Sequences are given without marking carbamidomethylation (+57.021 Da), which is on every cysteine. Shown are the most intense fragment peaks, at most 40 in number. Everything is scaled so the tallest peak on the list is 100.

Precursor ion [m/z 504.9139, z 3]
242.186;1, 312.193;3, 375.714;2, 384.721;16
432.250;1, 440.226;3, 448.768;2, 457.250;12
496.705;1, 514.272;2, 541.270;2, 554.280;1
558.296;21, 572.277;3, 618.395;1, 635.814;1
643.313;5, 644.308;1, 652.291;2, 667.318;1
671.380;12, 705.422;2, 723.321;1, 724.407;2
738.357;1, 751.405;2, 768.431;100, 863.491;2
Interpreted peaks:
- y6, 705.422
- y8 +SA, 863.491
- y8^2, 432.250
- y10^2 +DE, 554.280
- y11^2 +Y, 635.814
Candidate: NQYDESATTSIKR
Certainty: 90%
Modified residues: none; Elemental formula: C62H101N19O25; Backbone bonds with an ion: 4 of 12; Protein: UvrABC system protein A (NU08_2760, A0A444VX34); Residues: 386-398; Neutral mass: 1511.720 Da
Probably co-isolated: LKPITPGQR [z=2] - b2 242.186, y4 457.250, y5 558.296, y6 671.380, y7 768.431

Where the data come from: Sample from Flavobacterium sp. F52. The sample: material: whole cells; medium: minimal A medium with glucose. Cleaved with trypsin. The mass spectrometer used for acquisition was Orbitrap Fusion.